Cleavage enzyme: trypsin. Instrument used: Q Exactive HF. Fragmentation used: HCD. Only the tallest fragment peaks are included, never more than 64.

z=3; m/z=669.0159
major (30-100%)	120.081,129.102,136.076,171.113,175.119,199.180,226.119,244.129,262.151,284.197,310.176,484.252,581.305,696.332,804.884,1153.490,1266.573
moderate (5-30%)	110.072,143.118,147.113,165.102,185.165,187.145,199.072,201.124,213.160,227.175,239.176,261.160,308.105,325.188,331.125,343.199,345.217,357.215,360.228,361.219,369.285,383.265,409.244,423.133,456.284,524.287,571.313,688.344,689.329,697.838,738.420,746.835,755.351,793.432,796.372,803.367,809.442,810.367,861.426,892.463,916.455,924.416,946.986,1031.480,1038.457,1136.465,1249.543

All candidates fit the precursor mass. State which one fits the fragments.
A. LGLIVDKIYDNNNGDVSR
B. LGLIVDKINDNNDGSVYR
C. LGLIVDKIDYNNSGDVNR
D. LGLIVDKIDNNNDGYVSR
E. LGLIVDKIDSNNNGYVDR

The answer is D. b and y ions matched: 11 for A, 14 for B, 10 for C, 17 for D and 10 for E.

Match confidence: very high, 99%
Interpreted peaks: immonium Y 136.076; a2 143.118; b2 171.113; y1 175.119; int IV-28 185.165; int LI-28 199.180; int IV 213.160; int LI 227.175; int DK 244.129; y2 262.151; b3 284.197; int VDK 343.199; int DKI 357.215; y3 361.219; int GLIV 383.265; int IVDK 456.284; y4 524.287; y5 581.305; y12-17^2 689.329; y6 696.332; y12^2 697.838; y13-17^2 746.835; y13^2 755.351; y14-17^2 796.372; y14^2 804.884; y7 810.367; y15^2 861.426; y8 924.416; y9 1038.457; y10-17 1136.465; y10 1153.490; y11-17 1249.543; y11 1266.573